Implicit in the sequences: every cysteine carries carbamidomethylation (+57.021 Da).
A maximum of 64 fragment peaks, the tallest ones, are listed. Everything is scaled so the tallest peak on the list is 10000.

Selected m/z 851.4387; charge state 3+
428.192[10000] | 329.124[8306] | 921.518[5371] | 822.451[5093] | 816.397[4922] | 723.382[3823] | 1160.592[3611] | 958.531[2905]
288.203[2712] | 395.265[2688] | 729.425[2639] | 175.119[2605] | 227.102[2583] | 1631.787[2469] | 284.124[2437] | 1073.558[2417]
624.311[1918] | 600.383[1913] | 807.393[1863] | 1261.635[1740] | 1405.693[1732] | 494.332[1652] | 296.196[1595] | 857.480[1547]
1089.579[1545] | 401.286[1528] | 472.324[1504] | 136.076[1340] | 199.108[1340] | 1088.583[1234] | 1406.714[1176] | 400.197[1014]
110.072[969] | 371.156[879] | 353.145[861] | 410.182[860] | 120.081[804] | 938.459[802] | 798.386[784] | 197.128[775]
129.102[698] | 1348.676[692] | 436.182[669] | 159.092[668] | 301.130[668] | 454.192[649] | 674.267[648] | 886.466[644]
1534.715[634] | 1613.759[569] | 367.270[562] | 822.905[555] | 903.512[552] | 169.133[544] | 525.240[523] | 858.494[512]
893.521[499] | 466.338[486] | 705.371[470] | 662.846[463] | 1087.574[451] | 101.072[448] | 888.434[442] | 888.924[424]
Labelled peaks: 175.119 -> y1 +R; 288.203 -> y2 +L; 401.286 -> y3 +I; 472.324 -> y4 +A; 600.383 -> y5 +Q; 729.425 -> y6 +E; 857.480 -> y7 +Q; 958.531 -> y8 +T; 1073.558 -> y9 +D; 1160.592 -> y10 +S; 1261.635 -> y11 +T; 1348.676 -> y12 +S; 1405.693 -> y13 +G; 1631.787 -> y15 +PE; 816.397 -> y15++; 329.124 -> b2 +(fo)-YH; 428.192 -> b3 +V; 525.240 -> b4 +P; 624.311 -> b5 +V; 723.382 -> b6 +V; 822.451 -> b7 +V; 921.518 -> b8 +V; 807.393 -> y15-H2O++; 410.182 -> b3-H2O; 705.371 -> b6-H2O; 903.512 -> b8-H2O; 301.130 -> a2; 400.197 -> a3; 893.521 -> a8; 169.133 -> int. VP-CO; 197.128 -> int. VP; 199.108 -> int. PE-CO; 227.102 -> int. PE; 284.124 -> int. PEG; 296.196 -> int. VPV; 371.156 -> int. PEGS; 395.265 -> int. VPVV; 494.332 -> int. PVVVV; 101.072 -> immonium Q; 110.072 -> immonium H; 136.076 -> immonium Y
ID: (fo)-YHVPVVVVPEGSTSDTQEQAILR (prob. 0.90)
Theoretical neutral mass: 2551.2918 Da
Precursor mass error: +1.0 ppm
Backbone bonds with an ion: 20 of 22
Measured neutral mass: 2551.294 Da
Residues the ladder does not order: Y1-H2, P9-E10

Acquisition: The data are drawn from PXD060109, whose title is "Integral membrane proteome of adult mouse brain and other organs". This one is from Mus musculus. The sample: genotype: wild type; material: spleen; extract: integral membrane fraction (carbonate-extracted); time: adult. The peptides come from proteins digested with trypsin.